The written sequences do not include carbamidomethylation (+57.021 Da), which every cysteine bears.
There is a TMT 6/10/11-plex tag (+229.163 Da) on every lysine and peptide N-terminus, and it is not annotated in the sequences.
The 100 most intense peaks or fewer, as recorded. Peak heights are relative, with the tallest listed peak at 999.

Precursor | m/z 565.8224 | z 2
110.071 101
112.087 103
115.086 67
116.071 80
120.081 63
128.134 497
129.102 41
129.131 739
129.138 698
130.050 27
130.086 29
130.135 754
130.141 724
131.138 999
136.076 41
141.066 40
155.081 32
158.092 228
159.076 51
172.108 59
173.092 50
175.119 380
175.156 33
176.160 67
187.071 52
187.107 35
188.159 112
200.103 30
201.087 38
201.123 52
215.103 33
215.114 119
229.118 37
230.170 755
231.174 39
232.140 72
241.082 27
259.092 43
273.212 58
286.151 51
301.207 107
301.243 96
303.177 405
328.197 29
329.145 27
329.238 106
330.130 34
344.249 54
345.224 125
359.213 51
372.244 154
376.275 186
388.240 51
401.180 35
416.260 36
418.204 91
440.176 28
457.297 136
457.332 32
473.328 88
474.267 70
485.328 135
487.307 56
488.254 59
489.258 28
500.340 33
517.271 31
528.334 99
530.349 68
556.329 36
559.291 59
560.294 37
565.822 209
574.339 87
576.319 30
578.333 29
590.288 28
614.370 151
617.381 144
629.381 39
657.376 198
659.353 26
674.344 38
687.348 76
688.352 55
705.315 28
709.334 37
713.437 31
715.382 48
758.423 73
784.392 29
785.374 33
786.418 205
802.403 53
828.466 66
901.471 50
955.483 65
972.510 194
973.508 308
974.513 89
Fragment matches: 112.087 Imm-R-NH3, 128.134 tag reporter, 129.131 tag reporter, 129.138 tag reporter, 130.135 tag reporter, 130.141 tag reporter, 131.138 tag reporter, 158.092 y1-NH3, 175.119 y1, 215.114 y2-NH3, 230.170 whole tag, 231.174 whole tag+i, 232.140 y2, 301.243 a1, 328.197 y3-NH3, 329.145 int(QAE), 329.238 b1, 330.130 int(AEE), 345.224 y3, 457.297 b2, 474.267 y4, 500.340 a3, 528.334 b3, 565.822 precursor^2, 629.381 a4, 657.376 b4, 674.344 y6, 758.423 a5, 784.392 y7-H2O, 785.374 y7-NH3, 786.418 b5, 802.403 y7
Best hit: VQAEELGR (99%)
Modifications: only the fixed ones | Formula: C45[13C]4H84N13[15N]O16 | Mass error: +0.7 ppm | Matched intensity: 62% | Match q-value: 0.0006

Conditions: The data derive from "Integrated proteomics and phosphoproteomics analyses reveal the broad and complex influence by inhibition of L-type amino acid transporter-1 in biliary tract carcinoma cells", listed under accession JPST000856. The origin of the sample is Homo sapiens. Conditions of this sample: strain: KKU-100; material: biliary tract cancer cells; extract: whole proteome. Cleaved with trypsin. The peptides were measured on Q Exactive.